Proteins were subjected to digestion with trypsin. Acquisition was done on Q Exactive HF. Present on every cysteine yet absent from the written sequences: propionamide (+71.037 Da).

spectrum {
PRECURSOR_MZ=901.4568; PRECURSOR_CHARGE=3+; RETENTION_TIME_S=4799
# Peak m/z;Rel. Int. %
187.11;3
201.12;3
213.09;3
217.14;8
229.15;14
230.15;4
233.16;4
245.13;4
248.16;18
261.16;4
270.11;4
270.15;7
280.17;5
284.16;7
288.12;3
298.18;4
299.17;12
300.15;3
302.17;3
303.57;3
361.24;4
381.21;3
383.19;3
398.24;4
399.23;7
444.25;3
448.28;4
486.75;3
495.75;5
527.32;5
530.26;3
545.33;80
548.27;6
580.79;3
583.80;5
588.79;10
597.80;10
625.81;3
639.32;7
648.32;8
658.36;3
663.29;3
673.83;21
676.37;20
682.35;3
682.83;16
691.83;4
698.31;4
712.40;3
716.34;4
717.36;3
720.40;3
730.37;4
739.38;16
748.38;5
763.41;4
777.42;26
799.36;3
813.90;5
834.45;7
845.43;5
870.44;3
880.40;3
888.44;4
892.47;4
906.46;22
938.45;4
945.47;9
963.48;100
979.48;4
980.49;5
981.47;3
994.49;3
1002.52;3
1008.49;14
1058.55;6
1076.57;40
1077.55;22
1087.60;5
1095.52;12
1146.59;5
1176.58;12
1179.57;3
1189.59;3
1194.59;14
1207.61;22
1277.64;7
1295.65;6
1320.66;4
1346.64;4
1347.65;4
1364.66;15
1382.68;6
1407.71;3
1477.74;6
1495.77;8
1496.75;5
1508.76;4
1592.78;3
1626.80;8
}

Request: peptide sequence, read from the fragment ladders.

Neutral precursor mass: 2701.349 Da, from m/z 901.4568 at charge 3+.

y ladder, read from the C-terminal end, beginning with water plus a proton (19.018):
y2 248.16: +229.14 = a gap that may be K + T (this step gives no order)
y3 361.24: +113.08 = L/I
y4 448.28: +87.04 = S
y5 545.33: +97.05 = P
y6 676.37: +131.04 = M
y7 777.42: +101.05 = T
y8 906.46: +129.04 = E
y9 963.48: +57.02 = G
y10 1076.57: +113.09 = L/I
y11 1207.61: +131.04 = M
y13 1407.71: +200.10 = a gap that may be L/I + S, or T + V (this step gives no order)
y14 1508.76: +101.05 = T
Remainder from the last y ion to MH+: 1193.60 = residues left unassigned

b ladder from the N-terminus, baseline proton = 1.007:
b? 299.17: +298.16 = residues left unassigned
b? 398.24: +99.07 = V
b? 763.41: +365.17 = residues left unassigned
b? 834.45: +71.04 = A
b? 1008.49: +174.04 = C(+71.04)
b? 1095.52: +87.03 = S
b? 1194.59: +99.07 = V
b? 1295.65: +101.06 = T
b? 1382.68: +87.03 = S
b? 1495.77: +113.09 = L/I
b? 1626.80: +131.03 = M

So far the sequence reads [298.16 Da]V[365.17 Da]ACSVTSLMLGETMPSL[229.14 Da], with masses in place of the unread parts. L stands for leucine or isoleucine, which have the same mass.

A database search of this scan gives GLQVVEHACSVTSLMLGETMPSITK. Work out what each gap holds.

Gap 298.16 -> GLQ (298.164)
Gap 365.17 -> VEH (365.170)
Gap 229.14 -> TK (229.143)
Calculated mass 2701.349 Da; observed 2701.349 Da.

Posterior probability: 99%
Peak labels: 187.11 -> int. SV, 201.12 -> int. VT, 217.14 -> int. LM-CO, 230.15 -> y2-H2O, 245.13 -> int. LM, 248.16 -> y2, 270.11 -> int. GET-H2O, 280.17 -> int. PSI-H2O, 284.16 -> int. TSL-H2O, 288.12 -> int. GET, 298.18 -> int. PSI, 299.17 -> b3, 300.15 -> int. LGE, 302.17 -> int. TSL, 361.24 -> y3, 381.21 -> b4-NH3, 398.24 -> b4, 399.23 -> int. PSIT, 448.28 -> y4, 495.75 -> b9-H2O++, 527.32 -> y5-H2O, 545.33 -> y5, 548.27 -> b10++, 588.79 -> b11-H2O++, 597.80 -> b11++, 639.32 -> b12-H2O++, 648.32 -> b12++, 658.36 -> y6-H2O, 676.37 -> y6, 682.83 -> b13-H2O++, 691.83 -> b13++, 739.38 -> b14-H2O++, 748.38 -> b14++, 763.41 -> b7, 777.42 -> y7, 813.90 -> b15++, 834.45 -> b8, 870.44 -> b16++, 888.44 -> y8-H2O, 906.46 -> y8, 945.47 -> y9-H2O, 963.48 -> y9, 980.49 -> a9, 1008.49 -> b9, 1058.55 -> y10-H2O, 1076.57 -> y10, 1095.52 -> b10, 1176.58 -> b11-H2O, 1189.59 -> y11-H2O, 1194.59 -> b11, 1207.61 -> y11, 1277.64 -> b12-H2O, 1295.65 -> b12, 1364.66 -> b13-H2O, 1382.68 -> b13, 1407.71 -> y13, 1477.74 -> b14-H2O, 1495.77 -> b14, 1508.76 -> y14, 1626.80 -> b15